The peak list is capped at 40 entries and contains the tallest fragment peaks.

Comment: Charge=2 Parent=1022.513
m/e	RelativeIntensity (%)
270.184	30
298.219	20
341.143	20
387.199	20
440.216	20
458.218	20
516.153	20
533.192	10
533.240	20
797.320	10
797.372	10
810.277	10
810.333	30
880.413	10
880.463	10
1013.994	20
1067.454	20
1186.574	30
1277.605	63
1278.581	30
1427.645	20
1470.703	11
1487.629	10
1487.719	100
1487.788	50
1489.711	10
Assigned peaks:
y7	810.33
y10 +SGI	1067.45
y12 +PI	1277.61
y14 +PL	1487.72
b3 +VVA	270.18
y14-17	1470.70
precursor-17^2+	1013.99
Ranking: {"VVASEAPLPISGIEAGMC[+57.0215]SR": "90%"}
Formula: C86H146N24O29S2
Intensity explained: 44%
Bond coverage: 5 of 19
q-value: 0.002
From protein: Hemopexin (hpxb, A0A8C7SZC7)
Position in protein: 384-403
Organism: Oncorhynchus mykiss
Residues the ladder does not order: V1-A3, S4-A6, P7-L8, P9-I10, S11-I13, E14-R20

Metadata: Sample source (organism): Oncorhynchus mykiss. The sample: material: posterior intestinal mucosa; treatment: mock exposure (sterile tryptic soya broth); time: 3 days post exposure; extract: FASP tryptic digest. Cleaved with trypsin. What were the spectra measured on? TripleTOF 5600.